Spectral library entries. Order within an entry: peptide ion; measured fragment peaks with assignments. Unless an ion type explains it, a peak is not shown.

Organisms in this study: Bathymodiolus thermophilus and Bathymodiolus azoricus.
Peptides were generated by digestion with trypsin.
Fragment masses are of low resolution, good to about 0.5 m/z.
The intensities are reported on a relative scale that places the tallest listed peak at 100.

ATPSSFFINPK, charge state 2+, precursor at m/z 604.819
358.35 [3] [y3]
509.93 [3] [y9-H2O++]
518.94 [100] [y9++]
596.02 [23] [precursor-H2O++]
765.46 [2] [y6]
851.54 [3] [b8]
1036.56 [5] [y9]
1037.62 [2] [y9 M+1]
Estimated confidence: near certain, 99%